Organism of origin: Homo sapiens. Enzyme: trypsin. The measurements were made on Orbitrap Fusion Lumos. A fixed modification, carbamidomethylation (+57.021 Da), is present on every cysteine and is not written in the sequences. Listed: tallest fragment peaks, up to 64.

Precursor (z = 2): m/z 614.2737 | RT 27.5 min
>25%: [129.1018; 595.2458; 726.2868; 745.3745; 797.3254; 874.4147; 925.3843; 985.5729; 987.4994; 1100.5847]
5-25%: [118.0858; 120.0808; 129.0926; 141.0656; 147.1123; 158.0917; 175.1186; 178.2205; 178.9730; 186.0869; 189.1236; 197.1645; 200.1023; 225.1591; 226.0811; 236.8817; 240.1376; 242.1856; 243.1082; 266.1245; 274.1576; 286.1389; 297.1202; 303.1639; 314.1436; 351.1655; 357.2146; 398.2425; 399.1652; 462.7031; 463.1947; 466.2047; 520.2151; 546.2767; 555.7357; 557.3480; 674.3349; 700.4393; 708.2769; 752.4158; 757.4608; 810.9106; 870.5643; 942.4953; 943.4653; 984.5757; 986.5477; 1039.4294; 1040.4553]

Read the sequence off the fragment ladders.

The precursor at m/z 614.2737, charge 2+, has a neutral mass of 1226.533 Da.

y series read C-terminus first; origin at water plus a proton (19.018):
y1 118.0858: +99.0680 = V
y2 189.1236: +71.0378 = A
y3 303.1639: +114.0403 = N
Delta mass, final y ion to intact peptide (MH+): 924.38 = an unresolved gap

With a proton (1.007) as the starting point, the b ladder from the N-terminus reads:
b2 266.1245: +265.1172 = possibly H + Q
b4 466.2047: +200.0802 = possibly A + E
b5 595.2458: +129.0411 = E
b6 726.2868: +131.0410 = M
b7 797.3254: +71.0386 = A
b8 925.3843: +128.0589 = Q
b9 1039.4294: +114.0451 = N
Going from the last b ion to the whole peptide (MH+ minus water): 170.10 = possibly A + V, or G + L/I

These steps get as far as (265.1172 Da)(200.0802 Da)EMAQNAV, leaving the gaps open.

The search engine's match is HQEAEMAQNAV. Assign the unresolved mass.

- HQ: calculated 265.117, observed 265.1172
- EA: calculated 200.080, observed 200.0802
The whole peptide comes to 1226.535 Da, against 1226.533 measured.

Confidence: 0.99
Peak labels:
118.0858,y1
189.1236,y2
303.1639,y3
266.1245,b2
466.2047,b4
595.2458,b5
726.2868,b6
797.3254,b7
399.1652,b7++
925.3843,b8
463.1947,b8++
1039.4294,b9
520.2151,b9++
555.7357,b10++
286.1389,y3-NH3
708.2769,b6-H2O
314.1436,internal AQN